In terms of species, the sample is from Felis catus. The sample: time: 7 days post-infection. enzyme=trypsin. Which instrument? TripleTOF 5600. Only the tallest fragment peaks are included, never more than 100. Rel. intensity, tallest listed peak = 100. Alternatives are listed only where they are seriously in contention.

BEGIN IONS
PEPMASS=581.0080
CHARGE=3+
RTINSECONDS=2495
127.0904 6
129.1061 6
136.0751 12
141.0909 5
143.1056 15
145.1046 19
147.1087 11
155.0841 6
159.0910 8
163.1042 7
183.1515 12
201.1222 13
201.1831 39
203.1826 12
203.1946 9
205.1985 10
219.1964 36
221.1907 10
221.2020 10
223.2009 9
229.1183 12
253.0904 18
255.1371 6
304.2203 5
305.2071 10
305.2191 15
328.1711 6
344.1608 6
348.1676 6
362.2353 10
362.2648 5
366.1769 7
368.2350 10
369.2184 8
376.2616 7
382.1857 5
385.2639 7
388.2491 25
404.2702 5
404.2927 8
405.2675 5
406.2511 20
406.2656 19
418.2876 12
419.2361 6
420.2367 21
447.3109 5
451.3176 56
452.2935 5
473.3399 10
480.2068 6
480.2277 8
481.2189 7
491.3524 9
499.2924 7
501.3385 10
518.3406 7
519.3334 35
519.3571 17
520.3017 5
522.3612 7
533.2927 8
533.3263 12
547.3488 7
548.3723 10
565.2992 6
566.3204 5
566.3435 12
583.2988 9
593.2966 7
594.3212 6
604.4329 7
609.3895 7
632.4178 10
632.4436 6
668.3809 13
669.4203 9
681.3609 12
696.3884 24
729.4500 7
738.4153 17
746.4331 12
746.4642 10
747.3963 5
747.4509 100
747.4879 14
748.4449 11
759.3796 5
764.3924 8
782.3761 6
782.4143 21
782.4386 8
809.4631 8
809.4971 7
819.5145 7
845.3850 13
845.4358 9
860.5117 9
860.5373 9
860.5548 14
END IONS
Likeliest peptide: (+304.21)-TLIDLVTDDK(+304.21)
P(correct): 0.99
Competing matches: none
Formula: C63[13C]14H133N17[15N]2O25; Calculated mass: 1740.0130 Da; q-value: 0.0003; Protein: C2H2-type domain-containing protein (ZEB2, A0ABI7XN12); Taxon: Felis catus; Precursor neutral mass: 1740.002 Da; Order not fixed by the main ion series: none
What each peak is: y_1 at 451.3176 | y_2 at 566.3435 | y_3 at 681.3609 | y_4 at 782.4143 | y_9 2+ at 668.3809 | b_1 at 406.2656 | b_2 at 519.3334 | b_3 at 632.4178 | b_4 at 747.4509 | b_5 at 860.5373 | y_4-H2O at 764.3924 | b_2-H2O at 501.3385 | b_4-H2O at 729.4500 | a_2 at 491.3524 | a_3 at 604.4329